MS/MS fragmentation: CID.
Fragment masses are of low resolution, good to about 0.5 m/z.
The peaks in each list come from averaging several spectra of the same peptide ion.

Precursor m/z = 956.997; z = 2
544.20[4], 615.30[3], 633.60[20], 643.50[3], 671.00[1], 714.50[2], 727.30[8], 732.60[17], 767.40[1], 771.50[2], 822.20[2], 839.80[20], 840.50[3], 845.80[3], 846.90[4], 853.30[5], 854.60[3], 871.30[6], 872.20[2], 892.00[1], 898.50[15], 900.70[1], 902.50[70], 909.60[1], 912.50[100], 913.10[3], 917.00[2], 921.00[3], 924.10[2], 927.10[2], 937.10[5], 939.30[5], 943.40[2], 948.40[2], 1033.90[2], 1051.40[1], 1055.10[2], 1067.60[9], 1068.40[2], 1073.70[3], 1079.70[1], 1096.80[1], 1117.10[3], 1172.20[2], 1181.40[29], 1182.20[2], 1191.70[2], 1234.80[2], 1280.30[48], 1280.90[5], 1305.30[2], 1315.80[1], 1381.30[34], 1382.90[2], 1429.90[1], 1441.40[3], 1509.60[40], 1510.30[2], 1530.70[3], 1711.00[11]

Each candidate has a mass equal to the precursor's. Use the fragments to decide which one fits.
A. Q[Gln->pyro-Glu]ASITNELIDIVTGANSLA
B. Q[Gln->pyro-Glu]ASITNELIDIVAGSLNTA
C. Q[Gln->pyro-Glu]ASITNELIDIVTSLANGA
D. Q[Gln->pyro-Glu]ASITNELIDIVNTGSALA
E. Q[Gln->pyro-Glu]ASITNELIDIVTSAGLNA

Answer: A (Q[Gln->pyro-Glu]ASITNELIDIVTGANSLA). Matched b and y ions: 15 for A, 12 for B, 13 for C, 13 for D and 13 for E.

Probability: 99%
Assignments: 615.30: y7-H2O, 633.60: y7, 727.30: b7, 732.60: y8, 840.50: b8, 943.40: y10-NH3, 1073.70: y11, 1181.40: b11, 1280.90: b12, 1509.60: b15, 1530.70: y15, 1711.00: b17